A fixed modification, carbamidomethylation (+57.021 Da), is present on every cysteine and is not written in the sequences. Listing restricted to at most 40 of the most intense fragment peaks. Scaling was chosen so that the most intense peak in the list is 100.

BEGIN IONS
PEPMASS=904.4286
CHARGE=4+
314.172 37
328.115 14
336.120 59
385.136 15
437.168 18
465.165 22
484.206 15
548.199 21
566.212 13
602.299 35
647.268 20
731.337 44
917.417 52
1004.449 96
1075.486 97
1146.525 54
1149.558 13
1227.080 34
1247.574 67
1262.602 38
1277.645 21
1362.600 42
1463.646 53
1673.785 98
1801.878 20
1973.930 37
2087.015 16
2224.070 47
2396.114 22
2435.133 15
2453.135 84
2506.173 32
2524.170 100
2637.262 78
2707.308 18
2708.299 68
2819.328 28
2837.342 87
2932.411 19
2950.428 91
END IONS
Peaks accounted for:
y23+	2524.170
y14+	1673.785
y8+	1075.486
y7+	1004.449
y27+	2950.428
y26+	2837.342
y22+	2453.135
y24+	2637.262
y25+	2708.299
y10+	1247.574
b3+	336.120
y9+	1146.525
y12+	1463.646
y6+	917.417
y19+	2224.070
y5+	731.337
y11+	1362.600
y23++	1262.602
internal-LEA	314.172
y17+	1973.930
y4+	602.299
y22++	1227.080
y23-H2O+	2506.173
y26-H2O+	2819.328
y21+	2396.114
b4+	465.165
b5-H2O+	548.199
y15+	1801.878
b6-H2O+	647.268
y27-H2O+	2932.411
a4+	437.168
y18+	2087.015
y22-H2O+	2435.133
b5+	566.212
Peptide call: YGDETVLEALAGGDHLGDKPLTDTAASWEYTYR (0.99)
Elemental formula: C160H236N40O56 | Monoisotopic mass: 3613.6849 Da | Precursor mass error: +0.1 ppm | Intensity explained: 94% | Bonds covered: 24 of 32 | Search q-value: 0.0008 | Species: Streptomyces rimosus | Neutral mass: 3613.685 Da

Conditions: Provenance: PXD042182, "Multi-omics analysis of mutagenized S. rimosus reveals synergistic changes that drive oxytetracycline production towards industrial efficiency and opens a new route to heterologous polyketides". The sample derives from Streptomyces rimosus subsp. rimosus. Recorded for this sample: material: cells. The protease used was trypsin. Instrument: Q Exactive HF. Fragment m/z values are singly charged equivalents where a charge could be assigned, and as recorded otherwise.